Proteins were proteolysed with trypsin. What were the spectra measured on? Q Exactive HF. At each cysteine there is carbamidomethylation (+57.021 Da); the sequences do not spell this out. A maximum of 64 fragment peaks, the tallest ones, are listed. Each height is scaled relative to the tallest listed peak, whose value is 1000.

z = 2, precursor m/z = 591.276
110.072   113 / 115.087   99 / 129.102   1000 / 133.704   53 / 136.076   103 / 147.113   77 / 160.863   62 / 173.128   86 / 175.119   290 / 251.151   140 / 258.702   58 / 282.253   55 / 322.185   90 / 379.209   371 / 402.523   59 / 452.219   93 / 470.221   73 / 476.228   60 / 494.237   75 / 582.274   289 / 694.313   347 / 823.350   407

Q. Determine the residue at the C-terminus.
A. Arginine (R).

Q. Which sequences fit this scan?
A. ETKEAEDGFR - high, 99%

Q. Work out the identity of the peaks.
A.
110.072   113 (none) / 115.087   99 (none) / 129.102   1000 (none) / 133.704   53 (none) / 136.076   103 (none) / 147.113   77 (none) / 160.863   62 (none) / 173.128   86 (none) / 175.119   290 (y1) / 251.151   140 (none) / 258.702   58 (none) / 282.253   55 (none) / 322.185   90 (y2) / 379.209   371 (y3) / 402.523   59 (none) / 452.219   93 (none) / 470.221   73 (b4-H2O) / 476.228   60 (y8^2+) / 494.237   75 (y4) / 582.274   289 (p-H2O^2+) / 694.313   347 (y6) / 823.350   407 (y7)

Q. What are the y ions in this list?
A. y1, y2, y3, y4, y6, y7 and y8.

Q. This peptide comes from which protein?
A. Protein kinase C and casein kinase substrate in neurons protein 1 (PACSIN1, Q9BY11), residues 131 to 140; number of other genes with the same peptide: 1.